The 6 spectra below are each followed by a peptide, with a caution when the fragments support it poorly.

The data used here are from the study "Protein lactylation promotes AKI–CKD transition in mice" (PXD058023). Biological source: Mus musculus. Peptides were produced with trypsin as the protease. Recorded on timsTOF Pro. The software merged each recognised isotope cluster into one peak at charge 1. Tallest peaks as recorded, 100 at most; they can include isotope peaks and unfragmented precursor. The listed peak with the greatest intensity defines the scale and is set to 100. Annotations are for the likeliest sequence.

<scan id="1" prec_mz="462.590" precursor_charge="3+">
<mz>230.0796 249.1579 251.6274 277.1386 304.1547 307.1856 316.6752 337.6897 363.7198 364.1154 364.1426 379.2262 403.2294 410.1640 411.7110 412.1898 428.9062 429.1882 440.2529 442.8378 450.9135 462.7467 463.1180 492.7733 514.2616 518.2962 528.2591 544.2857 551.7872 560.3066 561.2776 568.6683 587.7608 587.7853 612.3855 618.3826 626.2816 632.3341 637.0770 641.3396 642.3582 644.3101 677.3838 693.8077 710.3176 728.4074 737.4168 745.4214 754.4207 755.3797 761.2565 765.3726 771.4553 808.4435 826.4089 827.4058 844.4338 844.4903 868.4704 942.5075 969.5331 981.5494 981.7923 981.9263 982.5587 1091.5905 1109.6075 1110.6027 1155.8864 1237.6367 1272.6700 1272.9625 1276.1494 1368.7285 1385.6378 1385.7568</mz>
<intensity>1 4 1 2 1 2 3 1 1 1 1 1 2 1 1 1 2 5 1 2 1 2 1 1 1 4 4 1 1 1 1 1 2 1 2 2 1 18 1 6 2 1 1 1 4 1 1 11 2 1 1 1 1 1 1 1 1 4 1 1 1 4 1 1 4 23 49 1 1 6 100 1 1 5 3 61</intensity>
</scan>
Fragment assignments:
249.1579 a2
316.6752 y4 2+
429.1882 internal YQH
518.2962 y3
528.2591 internal YQHV
632.3341 y4
641.3396 b5
745.4214 y5
754.4207 b6
844.4903 y6
868.4704 b7
981.5494 y7
982.5587 y7 M+1
1091.5905 y8-H2O
1109.6075 y8
1110.6027 y8 M+1
1272.6700 y9
1385.7568 p
Assignment: IYQHVINK[hydroxyisobutyryl]ER
Reliability: 0.90
Next best: none found
Calculated monoisotopic mass: 1384.7463 Da

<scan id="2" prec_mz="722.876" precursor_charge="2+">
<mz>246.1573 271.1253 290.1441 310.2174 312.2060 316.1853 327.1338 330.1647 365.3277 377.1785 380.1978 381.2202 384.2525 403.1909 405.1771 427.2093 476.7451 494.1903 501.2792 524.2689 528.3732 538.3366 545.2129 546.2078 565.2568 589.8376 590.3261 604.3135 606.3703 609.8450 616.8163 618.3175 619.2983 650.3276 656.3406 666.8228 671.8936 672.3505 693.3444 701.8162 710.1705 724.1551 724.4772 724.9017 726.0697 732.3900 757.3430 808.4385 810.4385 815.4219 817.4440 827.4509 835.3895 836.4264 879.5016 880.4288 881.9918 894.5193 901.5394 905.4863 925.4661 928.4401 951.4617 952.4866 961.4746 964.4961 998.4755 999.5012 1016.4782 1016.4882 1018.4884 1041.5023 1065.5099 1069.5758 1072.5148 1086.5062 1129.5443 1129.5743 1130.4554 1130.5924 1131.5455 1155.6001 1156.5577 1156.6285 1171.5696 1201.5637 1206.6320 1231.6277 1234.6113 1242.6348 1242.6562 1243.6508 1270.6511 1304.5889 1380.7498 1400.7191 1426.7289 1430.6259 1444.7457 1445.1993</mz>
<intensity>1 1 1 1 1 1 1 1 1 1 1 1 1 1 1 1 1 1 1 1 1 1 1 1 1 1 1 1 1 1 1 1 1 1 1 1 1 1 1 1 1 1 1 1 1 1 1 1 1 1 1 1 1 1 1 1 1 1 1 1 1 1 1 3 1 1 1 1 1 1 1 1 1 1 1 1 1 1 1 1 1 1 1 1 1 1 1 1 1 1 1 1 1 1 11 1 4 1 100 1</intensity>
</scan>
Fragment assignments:
290.1441 y2
316.1853 b3
405.1771 y3
619.2983 y4
672.3505 y10 2+
732.3900 y5
808.4385 b7-H2O
815.4219 y6-CH4SO
952.4866 y7-CH4SO
998.4755 y7-H2O
1016.4782 y7
1129.5743 y8
1155.6001 b9
1206.6320 b10-CH4SO
1242.6348 a10
1242.6562 y9
1243.6508 y9 M+1
1270.6511 b10
1444.7457 p
Assignment: TTLLHM[Oxidation]LK[hydroxyisobutyryl]DDR
Reliability: 0.35
Next best: none found

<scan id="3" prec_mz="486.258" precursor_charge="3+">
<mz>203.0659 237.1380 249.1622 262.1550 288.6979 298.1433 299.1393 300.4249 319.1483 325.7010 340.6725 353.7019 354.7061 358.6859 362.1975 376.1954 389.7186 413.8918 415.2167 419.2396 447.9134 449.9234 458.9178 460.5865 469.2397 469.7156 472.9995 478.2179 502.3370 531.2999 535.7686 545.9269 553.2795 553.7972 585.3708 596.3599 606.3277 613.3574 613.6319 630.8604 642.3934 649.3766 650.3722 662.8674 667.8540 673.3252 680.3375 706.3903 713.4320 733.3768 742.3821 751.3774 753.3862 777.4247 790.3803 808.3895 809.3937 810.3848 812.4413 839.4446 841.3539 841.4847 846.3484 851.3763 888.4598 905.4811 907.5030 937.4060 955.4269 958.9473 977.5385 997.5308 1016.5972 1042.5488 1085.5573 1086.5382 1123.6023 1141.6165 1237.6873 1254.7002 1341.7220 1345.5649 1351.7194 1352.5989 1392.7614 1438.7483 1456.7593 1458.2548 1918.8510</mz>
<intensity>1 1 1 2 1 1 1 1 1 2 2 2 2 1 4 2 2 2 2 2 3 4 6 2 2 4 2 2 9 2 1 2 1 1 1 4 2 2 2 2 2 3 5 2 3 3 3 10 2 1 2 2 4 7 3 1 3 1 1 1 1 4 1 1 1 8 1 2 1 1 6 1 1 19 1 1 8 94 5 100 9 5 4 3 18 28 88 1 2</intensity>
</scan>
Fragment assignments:
203.0659 b2
298.1433 b3-H2O
340.6725 b6 2+
353.7019 y5 2+
376.1954 b7 2+
415.2167 b4
447.9134 y11 3+
478.2179 b9 2+
502.3370 y3
585.3708 y4-CH4SO
642.3934 y5-CH4SO
649.3766 y4
662.8674 y11-NH3 2+
680.3375 b6
706.3903 y5
713.4320 y6-CH4SO
733.3768 b7-H2O
751.3774 b7
777.4247 y6
790.3803 b8-H2O
808.3895 b8
841.4847 y7-CH4SO
888.4598 y7-NH3
905.4811 y7
937.4060 b9-H2O
955.4269 b9
1042.5488 y8
1141.6165 y9
1237.6873 y10-NH3
1254.7002 y10
1341.7220 y11
1456.7593 p
Assignment: DSIVHQAGM[Oxidation]LK[hydroxyisobutyryl]R
Reliability: 0.90
Next best: none found
Calculated monoisotopic mass: 1455.7504 Da

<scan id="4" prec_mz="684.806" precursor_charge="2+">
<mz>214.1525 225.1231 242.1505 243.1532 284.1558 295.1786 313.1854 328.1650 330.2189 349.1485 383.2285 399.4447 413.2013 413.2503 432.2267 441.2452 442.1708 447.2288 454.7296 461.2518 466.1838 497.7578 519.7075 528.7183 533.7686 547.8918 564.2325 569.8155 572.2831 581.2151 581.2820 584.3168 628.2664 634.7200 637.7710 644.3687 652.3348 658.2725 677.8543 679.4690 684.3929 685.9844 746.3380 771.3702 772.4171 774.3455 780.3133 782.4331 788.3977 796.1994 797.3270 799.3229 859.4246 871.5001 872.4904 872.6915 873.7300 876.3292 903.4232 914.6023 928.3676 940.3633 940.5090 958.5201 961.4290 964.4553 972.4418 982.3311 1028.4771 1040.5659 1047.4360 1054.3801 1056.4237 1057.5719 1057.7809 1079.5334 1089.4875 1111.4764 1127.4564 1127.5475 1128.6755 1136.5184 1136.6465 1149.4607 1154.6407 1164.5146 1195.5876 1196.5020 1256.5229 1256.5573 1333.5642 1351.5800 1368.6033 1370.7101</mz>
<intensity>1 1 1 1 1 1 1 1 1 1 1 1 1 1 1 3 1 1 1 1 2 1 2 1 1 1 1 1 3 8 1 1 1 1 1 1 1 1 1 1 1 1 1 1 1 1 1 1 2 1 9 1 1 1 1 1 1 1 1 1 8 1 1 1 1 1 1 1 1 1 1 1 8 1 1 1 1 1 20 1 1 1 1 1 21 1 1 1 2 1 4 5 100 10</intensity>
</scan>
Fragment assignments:
214.1525 a2
225.1231 b2-NH3
242.1505 b2
295.1786 b3-H2O
313.1854 b3
413.2503 a4
441.2452 b4
466.1838 y3
519.7075 y7-H2O 2+
528.7183 y7 2+
564.2325 y8 2+
581.2151 y4
628.2664 y9 2+
771.3702 b6-NH3
788.3977 b6
903.4232 b7
928.3676 y6
1056.4237 y7
1127.4564 y8
1368.6033 p
Assignment: LQAQM[Oxidation]K[Lactyl]DC[Carbamidomethyl]MR
Reliability: 0.70
Next best: LQAQMK[Lactyl]DC[Carbamidomethyl]M[Oxidation]R 0.20

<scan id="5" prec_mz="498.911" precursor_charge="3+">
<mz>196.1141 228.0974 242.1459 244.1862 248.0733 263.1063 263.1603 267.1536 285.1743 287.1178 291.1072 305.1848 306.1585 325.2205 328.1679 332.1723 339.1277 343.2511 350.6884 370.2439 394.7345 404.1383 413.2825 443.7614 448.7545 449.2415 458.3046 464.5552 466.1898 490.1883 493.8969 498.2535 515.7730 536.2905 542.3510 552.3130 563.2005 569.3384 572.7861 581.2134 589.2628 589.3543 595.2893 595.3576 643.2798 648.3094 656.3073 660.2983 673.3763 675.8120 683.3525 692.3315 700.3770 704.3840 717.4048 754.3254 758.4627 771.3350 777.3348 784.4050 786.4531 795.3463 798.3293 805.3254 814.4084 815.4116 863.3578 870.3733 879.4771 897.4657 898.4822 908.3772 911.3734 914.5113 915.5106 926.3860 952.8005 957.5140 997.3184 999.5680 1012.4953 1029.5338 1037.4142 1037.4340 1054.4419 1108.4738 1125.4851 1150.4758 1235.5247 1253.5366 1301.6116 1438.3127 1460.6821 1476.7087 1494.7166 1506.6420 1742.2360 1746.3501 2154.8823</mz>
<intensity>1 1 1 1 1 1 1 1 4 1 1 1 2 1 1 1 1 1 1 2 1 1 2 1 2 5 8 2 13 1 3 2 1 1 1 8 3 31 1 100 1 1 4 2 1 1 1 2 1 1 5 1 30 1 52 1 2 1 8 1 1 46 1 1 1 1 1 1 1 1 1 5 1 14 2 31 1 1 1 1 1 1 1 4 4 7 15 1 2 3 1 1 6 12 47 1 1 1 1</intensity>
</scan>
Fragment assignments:
285.1743 b5 2+
291.1072 y4 2+
306.1585 y2
350.6884 b6 2+
370.2439 b3
448.7545 b7-H2O 2+
449.2415 b7-NH3 2+
466.1898 y3
552.3130 b5-NH3
563.2005 y4-H2O
569.3384 b5
581.2134 y4
589.2628 internal QMK[hydroxyisobutyryl]D
595.2893 b9 2+
683.3525 b6-NH3
700.3770 b6
777.3348 y5-H2O
795.3463 y5
908.3772 y6-H2O
914.5113 b7
915.5106 b7 M+1
926.3860 y6
1012.4953 b8-NH3
1029.5338 b8
1037.4340 y7-NH3
1054.4419 y7
1125.4851 y8
1235.5247 y9-H2O
1253.5366 y9
1494.7166 p
Assignment: KLQAQMK[hydroxyisobutyryl]DC[Carbamidomethyl]MR
Reliability: 0.90
Next best: none found
Calculated monoisotopic mass: 1493.7153 Da

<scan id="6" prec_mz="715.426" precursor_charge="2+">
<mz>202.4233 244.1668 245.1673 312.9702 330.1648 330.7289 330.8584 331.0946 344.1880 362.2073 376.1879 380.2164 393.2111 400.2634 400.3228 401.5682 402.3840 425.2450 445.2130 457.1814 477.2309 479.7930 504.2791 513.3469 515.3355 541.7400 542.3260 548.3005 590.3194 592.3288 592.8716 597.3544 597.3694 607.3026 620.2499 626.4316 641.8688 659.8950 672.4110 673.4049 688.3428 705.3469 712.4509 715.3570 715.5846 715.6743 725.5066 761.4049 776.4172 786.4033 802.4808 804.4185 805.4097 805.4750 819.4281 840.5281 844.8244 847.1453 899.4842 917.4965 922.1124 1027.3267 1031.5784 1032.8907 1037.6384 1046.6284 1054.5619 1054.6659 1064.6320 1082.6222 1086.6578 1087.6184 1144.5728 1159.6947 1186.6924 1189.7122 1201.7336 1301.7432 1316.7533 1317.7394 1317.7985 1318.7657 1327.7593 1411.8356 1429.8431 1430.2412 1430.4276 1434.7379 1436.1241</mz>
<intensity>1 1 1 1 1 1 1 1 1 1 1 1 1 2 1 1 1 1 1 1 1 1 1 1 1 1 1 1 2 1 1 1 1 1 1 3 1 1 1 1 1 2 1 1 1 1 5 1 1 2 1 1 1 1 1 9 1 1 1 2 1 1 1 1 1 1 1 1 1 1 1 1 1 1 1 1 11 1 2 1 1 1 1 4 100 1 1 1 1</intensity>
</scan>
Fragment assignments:
244.1668 y2
376.1879 b3
400.2634 y3
513.3469 y4
590.3194 b4
626.4316 y5
705.3469 b5
725.5066 y6
776.4172 a6
786.4033 b6-H2O
804.4185 b6
840.5281 y7
899.4842 b7-H2O
917.4965 b7
1037.6384 y8-NH3
1054.6659 y8
1186.6924 b9
1201.7336 y9
1316.7533 y10
1429.8431 p
Assignment: LDFK[hydroxyisobutyryl]DVLLRPK
Reliability: 0.90
Next best: none found
Calculated monoisotopic mass: 1428.8341 Da